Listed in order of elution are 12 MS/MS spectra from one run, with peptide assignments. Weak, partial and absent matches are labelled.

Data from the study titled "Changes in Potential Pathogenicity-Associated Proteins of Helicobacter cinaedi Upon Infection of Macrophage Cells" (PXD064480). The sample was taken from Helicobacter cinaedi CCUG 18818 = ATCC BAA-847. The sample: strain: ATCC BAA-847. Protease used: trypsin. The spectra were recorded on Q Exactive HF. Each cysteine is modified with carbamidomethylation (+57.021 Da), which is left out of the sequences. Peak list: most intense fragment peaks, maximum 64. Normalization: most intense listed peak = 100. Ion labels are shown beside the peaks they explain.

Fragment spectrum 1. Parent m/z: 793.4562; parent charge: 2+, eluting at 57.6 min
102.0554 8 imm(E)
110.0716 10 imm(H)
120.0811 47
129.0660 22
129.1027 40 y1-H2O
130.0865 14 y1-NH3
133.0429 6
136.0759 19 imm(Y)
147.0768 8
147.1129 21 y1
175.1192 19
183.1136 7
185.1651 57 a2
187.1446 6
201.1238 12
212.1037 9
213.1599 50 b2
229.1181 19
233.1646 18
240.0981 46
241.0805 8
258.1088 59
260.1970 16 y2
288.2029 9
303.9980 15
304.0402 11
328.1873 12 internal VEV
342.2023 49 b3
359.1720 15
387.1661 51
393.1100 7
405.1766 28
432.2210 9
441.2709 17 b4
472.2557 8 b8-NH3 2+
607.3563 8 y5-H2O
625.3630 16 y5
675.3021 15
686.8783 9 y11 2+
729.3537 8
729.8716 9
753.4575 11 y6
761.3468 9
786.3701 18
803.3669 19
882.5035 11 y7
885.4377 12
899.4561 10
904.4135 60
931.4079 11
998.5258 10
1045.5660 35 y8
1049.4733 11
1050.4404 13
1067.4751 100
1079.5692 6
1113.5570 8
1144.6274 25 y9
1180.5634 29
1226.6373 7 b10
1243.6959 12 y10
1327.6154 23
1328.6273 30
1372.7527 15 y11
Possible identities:
- LVEVVYEKHEVLK as its M+1 isotope [secure, 99%]

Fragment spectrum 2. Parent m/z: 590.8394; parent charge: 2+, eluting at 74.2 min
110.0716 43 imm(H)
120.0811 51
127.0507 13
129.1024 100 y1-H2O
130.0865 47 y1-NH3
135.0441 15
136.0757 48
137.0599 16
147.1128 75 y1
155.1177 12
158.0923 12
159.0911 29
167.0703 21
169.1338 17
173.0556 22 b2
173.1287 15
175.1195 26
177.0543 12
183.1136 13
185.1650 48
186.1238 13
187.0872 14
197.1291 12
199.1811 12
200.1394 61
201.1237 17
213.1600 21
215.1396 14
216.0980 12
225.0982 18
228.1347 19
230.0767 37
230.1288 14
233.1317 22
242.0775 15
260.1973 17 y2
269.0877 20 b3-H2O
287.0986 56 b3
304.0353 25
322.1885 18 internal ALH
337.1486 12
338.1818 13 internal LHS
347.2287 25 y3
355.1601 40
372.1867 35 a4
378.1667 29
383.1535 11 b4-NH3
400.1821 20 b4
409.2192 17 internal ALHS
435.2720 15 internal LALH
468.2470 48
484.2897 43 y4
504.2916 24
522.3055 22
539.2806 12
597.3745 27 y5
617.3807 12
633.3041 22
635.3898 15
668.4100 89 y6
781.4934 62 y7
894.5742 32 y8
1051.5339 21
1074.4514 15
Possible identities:
- GN(deam)NLLALHSLK [secure, 98%]

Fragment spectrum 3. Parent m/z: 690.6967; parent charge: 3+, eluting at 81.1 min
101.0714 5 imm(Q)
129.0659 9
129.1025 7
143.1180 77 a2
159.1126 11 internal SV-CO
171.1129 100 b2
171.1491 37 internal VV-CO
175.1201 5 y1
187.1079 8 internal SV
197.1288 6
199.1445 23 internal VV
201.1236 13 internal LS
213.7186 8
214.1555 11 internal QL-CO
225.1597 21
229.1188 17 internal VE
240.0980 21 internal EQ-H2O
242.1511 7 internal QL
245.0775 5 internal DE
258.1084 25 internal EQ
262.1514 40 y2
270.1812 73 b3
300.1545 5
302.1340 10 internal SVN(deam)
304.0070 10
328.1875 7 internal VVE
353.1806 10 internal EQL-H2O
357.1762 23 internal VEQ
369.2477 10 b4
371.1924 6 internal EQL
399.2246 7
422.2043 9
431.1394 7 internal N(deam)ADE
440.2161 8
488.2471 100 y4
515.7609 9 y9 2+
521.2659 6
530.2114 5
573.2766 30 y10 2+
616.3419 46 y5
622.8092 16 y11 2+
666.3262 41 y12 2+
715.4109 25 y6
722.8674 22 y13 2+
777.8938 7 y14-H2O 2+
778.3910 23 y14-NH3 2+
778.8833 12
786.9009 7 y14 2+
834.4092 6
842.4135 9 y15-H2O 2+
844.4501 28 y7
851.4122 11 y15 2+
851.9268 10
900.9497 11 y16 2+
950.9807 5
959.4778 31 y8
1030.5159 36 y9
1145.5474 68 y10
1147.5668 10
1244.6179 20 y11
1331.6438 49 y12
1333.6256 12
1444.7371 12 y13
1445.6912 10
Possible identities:
- AVVVEQLSVN(deam)ADEVKPESR [secure, 99%]

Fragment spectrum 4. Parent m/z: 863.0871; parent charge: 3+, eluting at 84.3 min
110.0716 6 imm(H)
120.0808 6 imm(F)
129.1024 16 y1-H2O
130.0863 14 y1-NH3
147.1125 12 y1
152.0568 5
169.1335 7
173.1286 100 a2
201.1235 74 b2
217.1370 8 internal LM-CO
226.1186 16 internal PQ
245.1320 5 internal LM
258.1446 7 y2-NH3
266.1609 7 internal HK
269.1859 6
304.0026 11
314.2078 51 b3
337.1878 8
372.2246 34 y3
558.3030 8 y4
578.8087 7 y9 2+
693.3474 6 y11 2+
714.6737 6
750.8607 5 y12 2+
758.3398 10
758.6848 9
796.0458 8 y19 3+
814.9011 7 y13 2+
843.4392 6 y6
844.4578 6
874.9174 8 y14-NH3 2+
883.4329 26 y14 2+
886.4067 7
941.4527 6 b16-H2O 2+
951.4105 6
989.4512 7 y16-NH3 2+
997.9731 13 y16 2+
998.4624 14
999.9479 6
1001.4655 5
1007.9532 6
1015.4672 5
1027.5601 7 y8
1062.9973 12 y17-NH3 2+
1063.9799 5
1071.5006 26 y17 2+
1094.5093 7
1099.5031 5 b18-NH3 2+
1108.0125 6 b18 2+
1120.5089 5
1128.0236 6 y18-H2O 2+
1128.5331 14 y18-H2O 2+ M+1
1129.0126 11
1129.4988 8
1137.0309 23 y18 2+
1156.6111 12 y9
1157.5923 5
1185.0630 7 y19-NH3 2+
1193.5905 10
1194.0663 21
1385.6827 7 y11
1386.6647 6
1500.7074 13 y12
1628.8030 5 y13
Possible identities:
- SLLMFNDHKDNDEALREWPQK as its M+1 isotope [secure, 99%]

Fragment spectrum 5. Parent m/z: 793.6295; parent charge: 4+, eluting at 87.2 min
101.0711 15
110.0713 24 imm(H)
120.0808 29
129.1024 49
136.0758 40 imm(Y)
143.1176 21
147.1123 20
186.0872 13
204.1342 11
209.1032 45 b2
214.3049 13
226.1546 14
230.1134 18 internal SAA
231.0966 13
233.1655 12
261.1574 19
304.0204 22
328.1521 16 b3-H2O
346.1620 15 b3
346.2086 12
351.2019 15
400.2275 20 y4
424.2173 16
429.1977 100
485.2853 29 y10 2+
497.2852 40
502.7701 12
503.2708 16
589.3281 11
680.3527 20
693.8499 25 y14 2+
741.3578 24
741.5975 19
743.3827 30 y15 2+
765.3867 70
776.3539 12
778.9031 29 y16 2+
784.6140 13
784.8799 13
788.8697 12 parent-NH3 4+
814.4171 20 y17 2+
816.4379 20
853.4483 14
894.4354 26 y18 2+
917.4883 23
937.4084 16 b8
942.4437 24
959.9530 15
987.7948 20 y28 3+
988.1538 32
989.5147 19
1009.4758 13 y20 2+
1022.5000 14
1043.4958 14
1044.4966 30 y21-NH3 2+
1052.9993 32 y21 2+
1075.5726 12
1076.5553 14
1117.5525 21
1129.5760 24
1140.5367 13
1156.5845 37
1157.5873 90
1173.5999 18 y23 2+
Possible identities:
- AHHGYEEIKSTECAAVCAADALSAARPGAR as its M+2 isotope [probable, 90%]

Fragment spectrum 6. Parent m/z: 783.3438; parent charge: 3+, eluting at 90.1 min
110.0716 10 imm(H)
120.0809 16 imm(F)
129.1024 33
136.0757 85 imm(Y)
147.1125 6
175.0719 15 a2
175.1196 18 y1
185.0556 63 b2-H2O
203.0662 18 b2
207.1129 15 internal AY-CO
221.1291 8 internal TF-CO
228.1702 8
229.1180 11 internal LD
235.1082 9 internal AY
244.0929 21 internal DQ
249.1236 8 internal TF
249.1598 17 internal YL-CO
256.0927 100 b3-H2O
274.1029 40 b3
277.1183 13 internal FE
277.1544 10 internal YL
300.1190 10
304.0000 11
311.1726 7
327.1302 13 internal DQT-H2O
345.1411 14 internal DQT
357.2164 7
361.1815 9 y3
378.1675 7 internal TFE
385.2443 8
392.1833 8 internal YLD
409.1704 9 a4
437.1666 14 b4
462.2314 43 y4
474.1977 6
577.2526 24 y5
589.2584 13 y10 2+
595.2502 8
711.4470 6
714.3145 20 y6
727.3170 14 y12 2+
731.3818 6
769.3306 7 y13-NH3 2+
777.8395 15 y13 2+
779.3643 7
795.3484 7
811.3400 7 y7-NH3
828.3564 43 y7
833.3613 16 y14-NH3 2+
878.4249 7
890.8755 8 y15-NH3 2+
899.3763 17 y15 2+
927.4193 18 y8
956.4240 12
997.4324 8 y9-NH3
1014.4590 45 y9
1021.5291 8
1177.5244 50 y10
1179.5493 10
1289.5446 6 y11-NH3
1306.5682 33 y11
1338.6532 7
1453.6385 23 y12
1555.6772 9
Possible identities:
- DSAYLDQTFEYSVNHDTGER as its M+1 isotope [secure, 99%]

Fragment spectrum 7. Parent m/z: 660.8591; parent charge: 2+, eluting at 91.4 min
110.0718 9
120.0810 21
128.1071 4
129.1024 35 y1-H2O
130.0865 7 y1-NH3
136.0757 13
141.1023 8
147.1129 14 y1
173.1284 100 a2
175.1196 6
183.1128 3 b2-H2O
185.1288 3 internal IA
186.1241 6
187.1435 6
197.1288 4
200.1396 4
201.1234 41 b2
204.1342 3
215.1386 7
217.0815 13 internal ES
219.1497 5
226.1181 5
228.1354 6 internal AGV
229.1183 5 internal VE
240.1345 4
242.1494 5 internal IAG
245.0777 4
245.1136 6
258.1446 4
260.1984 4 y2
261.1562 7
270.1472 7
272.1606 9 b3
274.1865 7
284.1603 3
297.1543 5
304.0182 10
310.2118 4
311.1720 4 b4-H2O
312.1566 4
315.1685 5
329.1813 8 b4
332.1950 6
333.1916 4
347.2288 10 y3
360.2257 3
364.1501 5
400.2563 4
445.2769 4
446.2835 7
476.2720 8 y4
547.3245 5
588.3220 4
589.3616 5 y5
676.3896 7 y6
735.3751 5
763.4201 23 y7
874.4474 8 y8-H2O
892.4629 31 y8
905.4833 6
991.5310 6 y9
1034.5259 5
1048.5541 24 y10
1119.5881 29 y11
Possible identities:
- SIAGVESSLESLK as its M+1 isotope [secure, 99%]

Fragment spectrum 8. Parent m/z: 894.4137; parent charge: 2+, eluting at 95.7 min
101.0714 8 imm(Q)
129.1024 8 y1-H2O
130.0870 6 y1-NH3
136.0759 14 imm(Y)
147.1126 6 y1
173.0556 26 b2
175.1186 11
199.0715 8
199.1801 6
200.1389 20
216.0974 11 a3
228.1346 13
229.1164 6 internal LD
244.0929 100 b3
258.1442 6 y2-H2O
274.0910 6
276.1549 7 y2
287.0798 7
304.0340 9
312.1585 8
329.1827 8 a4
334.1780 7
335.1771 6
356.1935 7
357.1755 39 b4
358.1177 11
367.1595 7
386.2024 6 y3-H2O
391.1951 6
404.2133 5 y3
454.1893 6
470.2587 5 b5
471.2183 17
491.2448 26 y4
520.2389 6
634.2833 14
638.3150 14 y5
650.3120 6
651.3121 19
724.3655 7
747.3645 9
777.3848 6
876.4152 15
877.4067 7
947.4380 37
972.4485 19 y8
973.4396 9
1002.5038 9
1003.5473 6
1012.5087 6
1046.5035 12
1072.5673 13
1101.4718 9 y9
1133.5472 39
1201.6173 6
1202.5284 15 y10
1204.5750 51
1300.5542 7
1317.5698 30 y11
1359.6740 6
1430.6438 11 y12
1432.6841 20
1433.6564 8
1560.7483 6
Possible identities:
- N(deam)GALLDTEGNYFSQEK as its M+1 isotope [probable, 90%]

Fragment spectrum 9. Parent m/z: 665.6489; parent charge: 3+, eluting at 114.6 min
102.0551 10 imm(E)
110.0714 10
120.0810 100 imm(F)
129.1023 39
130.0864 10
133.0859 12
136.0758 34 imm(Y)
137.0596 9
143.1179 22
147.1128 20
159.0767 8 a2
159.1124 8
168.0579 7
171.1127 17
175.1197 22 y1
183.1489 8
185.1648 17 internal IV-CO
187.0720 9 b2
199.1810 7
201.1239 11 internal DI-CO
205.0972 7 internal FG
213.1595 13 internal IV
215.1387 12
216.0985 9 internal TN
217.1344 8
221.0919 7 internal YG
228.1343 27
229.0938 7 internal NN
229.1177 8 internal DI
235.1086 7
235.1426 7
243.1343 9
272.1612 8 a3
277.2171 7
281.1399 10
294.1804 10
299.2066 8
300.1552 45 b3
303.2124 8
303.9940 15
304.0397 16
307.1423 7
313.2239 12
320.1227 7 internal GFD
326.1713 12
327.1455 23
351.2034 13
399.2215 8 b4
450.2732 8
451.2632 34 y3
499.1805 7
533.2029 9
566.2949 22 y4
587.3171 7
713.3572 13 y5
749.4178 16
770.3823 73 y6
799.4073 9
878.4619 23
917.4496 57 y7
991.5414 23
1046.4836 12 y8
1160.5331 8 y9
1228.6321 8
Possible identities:
- ADIVYGTNNEFGFDYLR as its M+1 isotope [secure, 99%]

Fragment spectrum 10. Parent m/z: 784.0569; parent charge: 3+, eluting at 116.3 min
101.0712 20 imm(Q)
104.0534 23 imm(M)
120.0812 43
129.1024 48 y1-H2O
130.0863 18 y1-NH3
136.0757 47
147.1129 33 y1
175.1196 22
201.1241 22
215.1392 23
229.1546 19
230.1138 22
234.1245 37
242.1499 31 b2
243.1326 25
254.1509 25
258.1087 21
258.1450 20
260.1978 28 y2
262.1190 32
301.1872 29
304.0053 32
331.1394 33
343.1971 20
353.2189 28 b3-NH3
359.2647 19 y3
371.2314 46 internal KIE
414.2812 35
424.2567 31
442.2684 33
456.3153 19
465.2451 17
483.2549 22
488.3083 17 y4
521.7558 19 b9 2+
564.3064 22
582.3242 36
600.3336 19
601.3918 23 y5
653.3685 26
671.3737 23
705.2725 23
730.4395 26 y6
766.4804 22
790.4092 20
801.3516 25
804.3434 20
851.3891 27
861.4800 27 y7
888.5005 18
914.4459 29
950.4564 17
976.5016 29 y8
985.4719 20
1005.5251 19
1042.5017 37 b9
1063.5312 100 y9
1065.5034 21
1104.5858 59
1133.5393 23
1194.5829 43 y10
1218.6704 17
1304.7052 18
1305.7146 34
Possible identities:
- IQKIEN(deam)GEELMSDMELEVLK as its M+1 isotope [favoured, 65%]
- IQ(deam)KIENGEELMSDMELEVLK as its M+1 isotope [outside chance, 25%]

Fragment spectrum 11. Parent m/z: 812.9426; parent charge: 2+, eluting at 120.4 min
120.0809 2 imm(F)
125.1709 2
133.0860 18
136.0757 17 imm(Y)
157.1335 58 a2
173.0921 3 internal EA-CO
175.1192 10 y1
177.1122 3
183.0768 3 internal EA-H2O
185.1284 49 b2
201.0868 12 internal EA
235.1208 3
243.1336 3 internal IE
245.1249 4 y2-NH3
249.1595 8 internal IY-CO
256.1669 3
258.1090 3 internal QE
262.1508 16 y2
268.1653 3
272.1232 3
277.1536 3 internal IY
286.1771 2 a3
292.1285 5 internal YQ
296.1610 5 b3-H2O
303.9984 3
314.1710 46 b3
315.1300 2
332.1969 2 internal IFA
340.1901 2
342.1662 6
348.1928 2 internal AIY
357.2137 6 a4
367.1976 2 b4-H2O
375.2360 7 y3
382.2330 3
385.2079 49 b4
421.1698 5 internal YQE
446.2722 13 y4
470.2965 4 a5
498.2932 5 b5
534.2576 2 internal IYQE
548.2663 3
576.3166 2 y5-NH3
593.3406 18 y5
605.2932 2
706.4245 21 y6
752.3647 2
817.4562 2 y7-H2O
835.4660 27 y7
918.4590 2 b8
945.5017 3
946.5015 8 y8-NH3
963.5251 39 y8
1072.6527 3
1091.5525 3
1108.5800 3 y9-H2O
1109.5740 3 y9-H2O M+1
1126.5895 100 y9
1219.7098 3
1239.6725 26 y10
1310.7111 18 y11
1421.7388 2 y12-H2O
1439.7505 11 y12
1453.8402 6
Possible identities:
- AIEAIYQEIFAISR as its M+1 isotope [secure, 99%]

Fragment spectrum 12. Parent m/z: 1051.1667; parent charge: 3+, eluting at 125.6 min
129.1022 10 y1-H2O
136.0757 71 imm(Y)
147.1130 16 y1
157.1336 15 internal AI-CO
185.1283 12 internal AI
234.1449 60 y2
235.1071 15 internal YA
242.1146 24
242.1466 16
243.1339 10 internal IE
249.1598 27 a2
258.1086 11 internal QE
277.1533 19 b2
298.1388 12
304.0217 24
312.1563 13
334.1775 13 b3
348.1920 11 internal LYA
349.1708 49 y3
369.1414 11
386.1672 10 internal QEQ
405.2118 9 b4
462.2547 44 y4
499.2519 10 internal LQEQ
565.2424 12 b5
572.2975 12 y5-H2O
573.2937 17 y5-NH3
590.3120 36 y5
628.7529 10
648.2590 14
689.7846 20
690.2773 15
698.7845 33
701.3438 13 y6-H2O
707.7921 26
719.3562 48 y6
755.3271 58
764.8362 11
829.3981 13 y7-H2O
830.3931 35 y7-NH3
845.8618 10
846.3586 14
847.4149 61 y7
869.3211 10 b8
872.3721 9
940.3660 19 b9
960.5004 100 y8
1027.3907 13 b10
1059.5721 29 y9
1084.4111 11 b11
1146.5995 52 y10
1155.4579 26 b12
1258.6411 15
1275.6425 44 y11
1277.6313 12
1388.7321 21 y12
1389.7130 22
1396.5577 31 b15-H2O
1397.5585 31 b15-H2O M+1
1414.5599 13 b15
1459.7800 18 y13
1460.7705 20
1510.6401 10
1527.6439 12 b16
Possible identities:
- YLGACSGCASGATGTLYAIESVLQEQLDSK as its M+2 isotope [secure, 99%]